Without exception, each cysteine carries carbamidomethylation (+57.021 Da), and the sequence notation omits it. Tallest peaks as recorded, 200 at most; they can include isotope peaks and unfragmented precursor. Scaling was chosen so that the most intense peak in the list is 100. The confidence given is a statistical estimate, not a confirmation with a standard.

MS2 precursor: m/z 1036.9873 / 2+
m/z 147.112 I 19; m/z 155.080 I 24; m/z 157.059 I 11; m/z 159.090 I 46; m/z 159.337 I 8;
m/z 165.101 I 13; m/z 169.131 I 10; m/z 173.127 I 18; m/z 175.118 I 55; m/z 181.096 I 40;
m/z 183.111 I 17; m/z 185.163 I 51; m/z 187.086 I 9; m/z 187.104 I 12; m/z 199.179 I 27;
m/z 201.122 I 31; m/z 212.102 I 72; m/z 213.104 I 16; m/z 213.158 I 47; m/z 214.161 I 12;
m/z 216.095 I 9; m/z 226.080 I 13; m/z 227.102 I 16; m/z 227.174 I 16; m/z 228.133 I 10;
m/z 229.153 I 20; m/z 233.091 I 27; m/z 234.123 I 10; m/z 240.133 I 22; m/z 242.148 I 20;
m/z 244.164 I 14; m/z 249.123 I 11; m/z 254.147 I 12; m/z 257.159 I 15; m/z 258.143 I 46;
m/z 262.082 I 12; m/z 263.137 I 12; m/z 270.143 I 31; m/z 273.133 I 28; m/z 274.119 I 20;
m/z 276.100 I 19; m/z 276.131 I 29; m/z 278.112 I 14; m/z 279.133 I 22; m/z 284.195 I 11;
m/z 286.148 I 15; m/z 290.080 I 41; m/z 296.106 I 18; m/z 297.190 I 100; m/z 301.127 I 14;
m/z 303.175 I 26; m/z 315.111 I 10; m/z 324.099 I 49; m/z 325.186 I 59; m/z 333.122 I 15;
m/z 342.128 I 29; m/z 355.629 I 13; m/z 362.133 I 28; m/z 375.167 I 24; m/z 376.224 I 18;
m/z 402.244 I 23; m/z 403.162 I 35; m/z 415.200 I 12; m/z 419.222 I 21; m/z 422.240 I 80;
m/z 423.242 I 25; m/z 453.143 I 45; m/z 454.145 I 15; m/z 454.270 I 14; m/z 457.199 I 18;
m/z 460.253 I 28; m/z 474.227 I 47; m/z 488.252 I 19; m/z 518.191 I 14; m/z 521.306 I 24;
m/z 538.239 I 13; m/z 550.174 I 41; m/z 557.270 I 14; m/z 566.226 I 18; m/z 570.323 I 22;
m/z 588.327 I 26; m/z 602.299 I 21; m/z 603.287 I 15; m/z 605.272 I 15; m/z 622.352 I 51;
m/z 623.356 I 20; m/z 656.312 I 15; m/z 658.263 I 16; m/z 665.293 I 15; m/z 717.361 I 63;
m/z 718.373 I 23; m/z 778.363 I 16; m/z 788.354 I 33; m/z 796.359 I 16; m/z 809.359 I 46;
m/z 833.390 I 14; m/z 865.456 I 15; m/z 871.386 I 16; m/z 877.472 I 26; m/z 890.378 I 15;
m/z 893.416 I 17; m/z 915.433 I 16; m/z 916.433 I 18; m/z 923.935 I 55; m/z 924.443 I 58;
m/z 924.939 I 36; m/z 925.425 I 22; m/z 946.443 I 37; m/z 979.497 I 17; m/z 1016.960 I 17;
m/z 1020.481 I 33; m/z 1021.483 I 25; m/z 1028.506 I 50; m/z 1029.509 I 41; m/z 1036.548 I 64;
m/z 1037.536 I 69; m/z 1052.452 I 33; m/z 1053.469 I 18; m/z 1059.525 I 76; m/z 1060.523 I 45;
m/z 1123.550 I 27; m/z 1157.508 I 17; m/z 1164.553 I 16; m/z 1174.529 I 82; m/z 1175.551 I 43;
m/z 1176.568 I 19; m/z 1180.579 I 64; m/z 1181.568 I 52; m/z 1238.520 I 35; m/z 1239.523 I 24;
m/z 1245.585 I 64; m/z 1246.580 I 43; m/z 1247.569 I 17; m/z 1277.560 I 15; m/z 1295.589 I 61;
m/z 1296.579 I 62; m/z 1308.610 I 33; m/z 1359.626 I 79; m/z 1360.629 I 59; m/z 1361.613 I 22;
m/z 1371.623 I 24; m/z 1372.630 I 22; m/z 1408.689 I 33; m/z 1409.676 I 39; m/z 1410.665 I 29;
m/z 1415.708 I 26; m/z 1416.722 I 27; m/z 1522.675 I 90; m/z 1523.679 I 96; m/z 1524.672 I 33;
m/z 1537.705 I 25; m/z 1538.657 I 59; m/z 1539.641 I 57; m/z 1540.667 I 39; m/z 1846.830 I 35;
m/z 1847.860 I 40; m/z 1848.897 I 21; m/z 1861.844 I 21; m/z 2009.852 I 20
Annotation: y1 +K at 147.112, y3 +FQ at 422.240, y4 +V at 521.306, y5 +T at 622.352, y7 +GW at 865.456, y8 +N at 979.497, y10 +SG at 1123.550, y11 +G at 1180.579, y12 +D at 1295.589, y13 +I at 1408.689, y14 +E at 1537.705, b2 +LV at 213.158, b3 +Y at 376.224, b5 +CE at 665.293, b6 +I at 778.363, b7 +D at 893.416, y2-H2O at 257.159, y2-NH3 at 258.143, a2 at 185.163, imm W at 159.090, b2 iso1 at 214.161, y3 iso1 at 423.242, y5 iso1 at 623.356
ID: LVYCEIDGSGNGWTVFQK (confident)
Modified residues: only the fixed ones
Calculated mass: 2071.9673 Da
Precursor error: -3.5 ppm
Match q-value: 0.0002
Protein: Fibrinogen gamma chain (FGG, P02679)
Position in protein: 205-222

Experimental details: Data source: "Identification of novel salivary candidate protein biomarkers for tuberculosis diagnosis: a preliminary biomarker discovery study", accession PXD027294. Species: Homo sapiens. Proteolysis was carried out with trypsin. Instrument used: Q Exactive. Fragmentation used: HCD.